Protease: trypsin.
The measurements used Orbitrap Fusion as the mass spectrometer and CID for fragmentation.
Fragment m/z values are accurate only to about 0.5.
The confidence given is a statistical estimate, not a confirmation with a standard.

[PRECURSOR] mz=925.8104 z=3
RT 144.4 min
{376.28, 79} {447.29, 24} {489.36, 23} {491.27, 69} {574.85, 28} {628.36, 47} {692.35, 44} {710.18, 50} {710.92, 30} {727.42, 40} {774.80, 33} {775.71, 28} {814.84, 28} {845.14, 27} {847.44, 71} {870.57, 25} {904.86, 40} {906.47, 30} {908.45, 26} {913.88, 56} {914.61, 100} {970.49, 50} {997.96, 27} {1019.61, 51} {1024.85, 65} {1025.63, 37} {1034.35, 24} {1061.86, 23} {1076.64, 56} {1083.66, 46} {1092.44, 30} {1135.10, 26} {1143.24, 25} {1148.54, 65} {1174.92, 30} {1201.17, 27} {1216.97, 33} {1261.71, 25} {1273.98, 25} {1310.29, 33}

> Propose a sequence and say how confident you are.
1. [TMT6plex]-IFGEDEVELMNWLNEVHDK[TMT6plex]: almost certain

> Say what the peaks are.
376.28: y1
491.27: y2
574.85: b8(2+)
628.36: y3
692.35: y9(2+)
727.42: y4
814.84: y11(2+)
970.49: y6
1019.61: b7
1024.85: b15(2+)
1083.66: y7
1143.24: b17(2+)
1148.54: b8
1216.97: y18(2+)
1261.71: b9

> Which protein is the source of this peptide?
Dystonin (DST, Q03001), residues 5614 to 5632.